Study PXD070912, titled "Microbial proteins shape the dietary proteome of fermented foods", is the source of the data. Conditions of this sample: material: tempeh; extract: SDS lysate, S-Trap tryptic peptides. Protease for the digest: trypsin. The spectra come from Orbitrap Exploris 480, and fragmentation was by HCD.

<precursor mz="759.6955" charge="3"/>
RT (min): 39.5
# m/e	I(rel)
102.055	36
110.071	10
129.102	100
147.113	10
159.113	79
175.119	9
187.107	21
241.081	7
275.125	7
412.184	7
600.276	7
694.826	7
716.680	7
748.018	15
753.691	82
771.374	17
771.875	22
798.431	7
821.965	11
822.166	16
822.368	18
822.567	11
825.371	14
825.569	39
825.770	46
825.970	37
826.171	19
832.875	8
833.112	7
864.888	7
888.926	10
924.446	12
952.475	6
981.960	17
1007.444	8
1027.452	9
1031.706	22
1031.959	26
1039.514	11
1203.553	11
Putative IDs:
1) EGKDATVNKMGEYKDYTAEK [90%]
Mods: none | Bond coverage: 6 of 19 | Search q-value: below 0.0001 | Observed mass: 2276.065 Da | Residues whose order the peaks leave open: G2-K3, T6-M10, G11-E19
Explained peaks: 102.06 [a1], 129.10 [y1-H2O], 147.11 [y1], 412.18 [b4-H2O], 716.68 [y19³⁺], 753.69 [prec-H2O³⁺], 825.37 [b15-NH3²⁺], 888.93 [y15²⁺], 924.45 [y16²⁺], 981.96 [y17²⁺], 1203.55 [y10]